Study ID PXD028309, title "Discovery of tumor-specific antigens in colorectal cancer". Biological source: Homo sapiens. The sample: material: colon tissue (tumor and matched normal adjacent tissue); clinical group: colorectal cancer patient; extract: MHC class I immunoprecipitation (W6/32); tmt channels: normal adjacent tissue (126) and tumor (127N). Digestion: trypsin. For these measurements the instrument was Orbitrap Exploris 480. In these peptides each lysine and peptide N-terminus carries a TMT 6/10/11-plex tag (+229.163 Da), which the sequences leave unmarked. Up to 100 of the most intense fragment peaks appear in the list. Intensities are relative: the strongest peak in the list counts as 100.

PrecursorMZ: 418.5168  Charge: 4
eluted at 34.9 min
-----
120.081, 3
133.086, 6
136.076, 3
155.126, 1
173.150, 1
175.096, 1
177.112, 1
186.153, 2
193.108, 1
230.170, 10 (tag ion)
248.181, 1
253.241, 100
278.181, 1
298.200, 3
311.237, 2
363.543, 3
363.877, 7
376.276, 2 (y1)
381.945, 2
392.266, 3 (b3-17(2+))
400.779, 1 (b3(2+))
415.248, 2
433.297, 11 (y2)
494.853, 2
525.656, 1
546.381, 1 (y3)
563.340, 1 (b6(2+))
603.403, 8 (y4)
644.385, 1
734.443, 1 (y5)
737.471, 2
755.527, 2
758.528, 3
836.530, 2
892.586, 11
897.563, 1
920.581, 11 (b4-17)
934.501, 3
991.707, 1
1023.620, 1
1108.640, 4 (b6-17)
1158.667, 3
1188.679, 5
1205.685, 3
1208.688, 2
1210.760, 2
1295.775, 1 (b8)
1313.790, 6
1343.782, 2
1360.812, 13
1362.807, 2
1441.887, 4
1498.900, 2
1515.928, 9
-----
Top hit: KGRHMGIGK [99%]
Mods: only the fixed ones; Bond coverage: 6 of 8; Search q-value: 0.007; Taxon: Homo sapiens; Observed mass: 1670.038 Da